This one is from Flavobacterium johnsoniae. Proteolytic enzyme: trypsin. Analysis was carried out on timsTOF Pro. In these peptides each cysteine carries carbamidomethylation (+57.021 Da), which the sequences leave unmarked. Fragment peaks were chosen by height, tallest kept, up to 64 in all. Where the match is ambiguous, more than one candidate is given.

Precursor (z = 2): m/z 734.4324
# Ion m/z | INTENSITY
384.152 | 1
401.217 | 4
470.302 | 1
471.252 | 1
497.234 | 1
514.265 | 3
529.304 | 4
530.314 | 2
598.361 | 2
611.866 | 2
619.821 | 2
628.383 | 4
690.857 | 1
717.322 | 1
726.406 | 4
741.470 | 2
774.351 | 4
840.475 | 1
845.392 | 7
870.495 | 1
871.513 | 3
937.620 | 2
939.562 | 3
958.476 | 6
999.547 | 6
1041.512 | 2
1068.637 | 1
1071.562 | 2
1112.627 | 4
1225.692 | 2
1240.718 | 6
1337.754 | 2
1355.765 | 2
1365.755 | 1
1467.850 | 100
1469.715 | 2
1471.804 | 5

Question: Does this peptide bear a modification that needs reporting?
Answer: No, none.

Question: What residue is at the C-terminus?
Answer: That is arginine (R).

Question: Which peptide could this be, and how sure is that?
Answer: {"INKLEELVKPER": 0.99}

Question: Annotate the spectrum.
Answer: 1467.85 prec, 999.55 y8, 1240.72 y10, 401.22 y3, 1112.63 y9, 529.30 y4, 628.38 y5, 939.56 b8, 1337.75 y11-NH3, 598.36 b5, 741.47 y6, 611.87 y10-H2O²⁺, 870.50 y7, 840.48 b7

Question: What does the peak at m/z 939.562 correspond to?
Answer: You are looking at b8 at m/z 939.562, which corresponds to the first 8 residues (INKLEELV), charge 1+.

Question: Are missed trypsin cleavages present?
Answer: n = 1; after K3.

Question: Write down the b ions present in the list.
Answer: b5, b7 and b8.